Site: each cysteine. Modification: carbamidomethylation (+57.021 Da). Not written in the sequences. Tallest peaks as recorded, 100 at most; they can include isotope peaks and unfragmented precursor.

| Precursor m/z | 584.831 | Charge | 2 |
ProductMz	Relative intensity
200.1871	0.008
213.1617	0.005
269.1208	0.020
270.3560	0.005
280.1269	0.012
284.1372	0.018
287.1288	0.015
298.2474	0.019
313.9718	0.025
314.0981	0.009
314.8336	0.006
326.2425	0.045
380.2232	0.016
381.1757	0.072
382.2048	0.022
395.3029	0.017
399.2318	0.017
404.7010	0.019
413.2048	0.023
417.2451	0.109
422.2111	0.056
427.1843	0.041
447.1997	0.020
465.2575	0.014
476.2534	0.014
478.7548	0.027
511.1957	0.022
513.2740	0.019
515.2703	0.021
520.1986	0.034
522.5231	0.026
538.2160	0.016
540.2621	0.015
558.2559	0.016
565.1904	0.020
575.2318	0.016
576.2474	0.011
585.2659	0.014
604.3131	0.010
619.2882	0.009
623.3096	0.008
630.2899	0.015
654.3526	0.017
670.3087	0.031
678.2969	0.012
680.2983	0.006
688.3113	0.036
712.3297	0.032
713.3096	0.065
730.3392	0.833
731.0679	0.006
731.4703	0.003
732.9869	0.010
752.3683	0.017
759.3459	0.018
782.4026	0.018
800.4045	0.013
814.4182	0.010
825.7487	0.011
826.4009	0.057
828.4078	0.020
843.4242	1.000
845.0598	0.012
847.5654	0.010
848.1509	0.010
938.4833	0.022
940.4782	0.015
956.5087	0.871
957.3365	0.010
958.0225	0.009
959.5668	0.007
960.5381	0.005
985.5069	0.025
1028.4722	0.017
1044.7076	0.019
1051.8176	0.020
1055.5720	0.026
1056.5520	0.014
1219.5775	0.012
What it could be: {"LVISVHGGMQK": "55%", "something unlisted": "45%"}
Precursor neutral mass: 1167.647 Da
Labelled peaks:
m/z 213.16: b2
m/z 298.25: a3
m/z 326.24: b3
m/z 413.20: y8-H2O^2+
m/z 422.21: y8^2+
m/z 478.75: y9^2+
m/z 826.40: y8-NH3
m/z 843.42: y8
m/z 938.48: y9-H2O
m/z 956.51: y9
m/z 1055.57: y10

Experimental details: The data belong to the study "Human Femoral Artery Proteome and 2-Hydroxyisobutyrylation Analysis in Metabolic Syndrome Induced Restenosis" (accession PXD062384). The sample comes from Homo sapiens. Cleavage enzyme: trypsin. Instrument of acquisition: timsTOF Pro. Where isotope peaks gave a fragment's charge, it was converted to its singly charged m/z.